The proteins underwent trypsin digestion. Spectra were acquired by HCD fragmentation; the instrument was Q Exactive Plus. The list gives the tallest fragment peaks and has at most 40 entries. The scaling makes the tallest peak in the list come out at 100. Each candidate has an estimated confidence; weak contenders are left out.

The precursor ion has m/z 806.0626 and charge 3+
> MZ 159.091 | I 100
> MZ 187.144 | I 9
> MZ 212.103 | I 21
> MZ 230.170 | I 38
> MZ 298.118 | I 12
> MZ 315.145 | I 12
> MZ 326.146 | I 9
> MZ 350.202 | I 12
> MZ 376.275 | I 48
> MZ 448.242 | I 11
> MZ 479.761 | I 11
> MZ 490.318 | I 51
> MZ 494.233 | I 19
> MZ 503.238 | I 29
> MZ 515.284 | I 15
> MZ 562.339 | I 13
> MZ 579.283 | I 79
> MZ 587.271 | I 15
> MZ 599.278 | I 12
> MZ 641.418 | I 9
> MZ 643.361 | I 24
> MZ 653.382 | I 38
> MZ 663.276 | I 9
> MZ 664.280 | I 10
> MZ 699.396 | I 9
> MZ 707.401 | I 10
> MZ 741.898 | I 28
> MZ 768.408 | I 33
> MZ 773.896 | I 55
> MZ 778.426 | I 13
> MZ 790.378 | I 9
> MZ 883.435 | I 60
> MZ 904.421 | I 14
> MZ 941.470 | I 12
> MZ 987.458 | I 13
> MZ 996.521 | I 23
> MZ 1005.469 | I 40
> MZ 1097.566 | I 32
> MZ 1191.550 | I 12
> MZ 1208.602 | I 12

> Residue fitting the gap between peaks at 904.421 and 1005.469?
The spacing comes out at 101.048. That corresponds to threonine (T), residue mass 101.048.

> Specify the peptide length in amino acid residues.
16 residues long.

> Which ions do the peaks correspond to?
376.275 (y1), 490.318 (y2), 653.382 (y3), 768.408 (y4), 883.435 (y5), 996.521 (y6), 1097.566 (y7), 448.242 (b2), 579.283 (b3), 790.378 (b5), 904.421 (b6), 1005.469 (b7), 1191.550 (b8), 1208.602 (y8-NH3), 515.284 (b3-CH4SO), 941.470 (b7-CH4SO), 987.458 (b7-H2O), 212.103 (int PN), 315.145 (int WQ), 326.146 (int PNN), 159.091 (imm(W)), 230.170 (intact tag)

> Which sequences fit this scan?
{"[TMT6plex]-M[Oxidation]AMPNNTWQTLDDYNK[TMT6plex]": "90%", "[TMT6plex]-MAM[Oxidation]PNNTWQTLDDYNK[TMT6plex]": "5%"}
These differ only in where the modification sits.

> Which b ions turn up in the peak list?
b2, b3, b5, b6, b7 and b8.

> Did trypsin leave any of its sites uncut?
There are none.

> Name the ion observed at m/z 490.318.
The peak at m/z 490.318 comes from y2, that is, the last 2 residues (NK), charge 1+.

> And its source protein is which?
Formate dehydrogenase-N subunit alpha (fdnG, A0ABX6NIA5), residues 460 to 475.